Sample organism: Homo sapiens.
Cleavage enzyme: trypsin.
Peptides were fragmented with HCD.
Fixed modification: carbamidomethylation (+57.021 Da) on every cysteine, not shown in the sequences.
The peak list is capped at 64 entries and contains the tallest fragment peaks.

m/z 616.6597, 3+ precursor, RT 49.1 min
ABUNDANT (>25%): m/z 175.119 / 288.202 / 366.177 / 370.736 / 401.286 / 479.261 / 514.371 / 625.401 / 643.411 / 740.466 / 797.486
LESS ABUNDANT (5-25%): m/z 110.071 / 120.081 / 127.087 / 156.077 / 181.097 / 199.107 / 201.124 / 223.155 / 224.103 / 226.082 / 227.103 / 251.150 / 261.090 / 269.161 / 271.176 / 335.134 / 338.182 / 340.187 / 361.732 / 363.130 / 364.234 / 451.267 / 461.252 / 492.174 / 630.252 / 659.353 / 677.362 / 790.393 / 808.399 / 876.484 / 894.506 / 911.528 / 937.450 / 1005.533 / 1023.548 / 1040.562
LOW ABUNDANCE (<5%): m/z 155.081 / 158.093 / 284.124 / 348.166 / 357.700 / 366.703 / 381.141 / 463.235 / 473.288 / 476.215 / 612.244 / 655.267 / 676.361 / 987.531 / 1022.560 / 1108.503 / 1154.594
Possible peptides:
#1 N(deam)LHIPTMENGPELILR (0.99)
PTMs: deamidation on N1; Matched intensity: 88%; Backbone bonds with an ion: 12 of 15; Species: Homo sapiens; Precursor neutral mass: 1846.957 Da; Residues the ladder does not order: N1-H3, P5-T6
Assigned peaks: {"514.371": "y4", "479.261": "b4", "366.177": "b3", "740.466": "y6", "401.286": "y3", "643.411": "y5", "370.736": "y6(2+)", "288.202": "y2", "797.486": "y7", "175.119": "y1", "625.401": "y5-H2O", "911.528": "y8", "677.362": "b6", "894.506": "y8-NH3", "451.267": "a4", "251.150": "int. LH", "110.071": "imm(H)", "1023.548": "y9-NH3", "227.103": "int. PE", "199.107": "int. PT", "364.234": "int. LHI", "223.155": "int. LH-CO", "659.353": "b6-H2O", "937.450": "b8", "808.399": "b7", "461.252": "b4-H2O", "338.182": "a3", "261.090": "int. ME", "361.732": "y6-H2O(2+)", "790.393": "b7-H2O", "271.176": "y2-NH3", "340.187": "int. PEL", "127.087": "int. GP-CO", "630.252": "int. PTMENG", "181.097": "int. PT-H2O", "201.124": "a2", "1022.560": "y9-H2O", "155.081": "int. GP", "348.166": "b3-H2O", "158.093": "y1-NH3", "1108.503": "b10", "676.361": "y12-H2O(2+)", "1154.594": "y10-NH3", "284.124": "int. GPE"}